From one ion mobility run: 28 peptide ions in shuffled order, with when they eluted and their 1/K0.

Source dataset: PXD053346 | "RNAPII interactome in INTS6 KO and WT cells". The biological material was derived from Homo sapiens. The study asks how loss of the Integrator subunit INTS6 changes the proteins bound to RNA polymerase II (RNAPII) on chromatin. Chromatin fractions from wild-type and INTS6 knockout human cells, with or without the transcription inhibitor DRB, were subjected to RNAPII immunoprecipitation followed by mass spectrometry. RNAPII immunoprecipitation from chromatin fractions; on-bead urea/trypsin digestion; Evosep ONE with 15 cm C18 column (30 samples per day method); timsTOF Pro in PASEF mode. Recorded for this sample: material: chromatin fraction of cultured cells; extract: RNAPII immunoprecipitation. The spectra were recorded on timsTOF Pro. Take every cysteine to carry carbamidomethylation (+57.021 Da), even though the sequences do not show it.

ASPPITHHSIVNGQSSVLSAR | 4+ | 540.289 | 16.5 min | 0.849
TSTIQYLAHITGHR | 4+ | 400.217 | 23.8 min | 0.714
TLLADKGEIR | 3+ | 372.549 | 14.3 min | 0.740
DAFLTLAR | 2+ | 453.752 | 28.2 min | 0.807
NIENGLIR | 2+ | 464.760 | 18.6 min | 0.798
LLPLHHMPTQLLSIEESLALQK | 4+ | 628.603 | 37.7 min | 0.893
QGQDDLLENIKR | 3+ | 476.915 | 20.1 min | 0.743
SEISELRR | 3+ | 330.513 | 11.0 min | 0.674
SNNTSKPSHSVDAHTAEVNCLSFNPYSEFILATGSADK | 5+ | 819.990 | 33.3 min | 1.010
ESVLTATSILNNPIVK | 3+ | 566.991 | 36.4 min | 0.863
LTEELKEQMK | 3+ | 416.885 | 13.0 min | 0.757
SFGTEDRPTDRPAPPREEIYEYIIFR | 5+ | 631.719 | 31.1 min | 0.915
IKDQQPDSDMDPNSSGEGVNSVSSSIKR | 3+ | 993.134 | 16.0 min | 0.983
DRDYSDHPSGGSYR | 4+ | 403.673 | 7.6 min | 0.733
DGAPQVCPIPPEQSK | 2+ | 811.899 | 18.5 min | 0.985
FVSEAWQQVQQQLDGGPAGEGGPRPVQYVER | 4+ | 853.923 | 33.5 min | 0.890
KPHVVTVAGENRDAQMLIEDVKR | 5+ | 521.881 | 21.1 min | 0.827
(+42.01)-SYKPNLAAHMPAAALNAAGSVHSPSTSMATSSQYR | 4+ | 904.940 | 27.4 min | 1.026
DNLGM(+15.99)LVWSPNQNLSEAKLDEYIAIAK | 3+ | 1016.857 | 41.3 min | 1.108
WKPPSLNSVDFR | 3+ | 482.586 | 27.6 min | 0.791
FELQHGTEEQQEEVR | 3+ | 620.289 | 14.6 min | 0.825
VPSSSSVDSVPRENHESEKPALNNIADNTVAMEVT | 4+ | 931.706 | 25.1 min | 0.944
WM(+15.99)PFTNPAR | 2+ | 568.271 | 23.1 min | 0.821
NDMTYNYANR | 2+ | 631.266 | 14.0 min | 0.889
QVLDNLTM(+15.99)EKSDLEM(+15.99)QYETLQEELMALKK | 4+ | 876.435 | 42.1 min | 1.023
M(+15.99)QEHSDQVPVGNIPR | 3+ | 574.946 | 15.7 min | 0.838
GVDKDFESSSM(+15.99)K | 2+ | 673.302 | 9.2 min | 0.941
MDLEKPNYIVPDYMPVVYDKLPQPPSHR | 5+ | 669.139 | 33.4 min | 0.900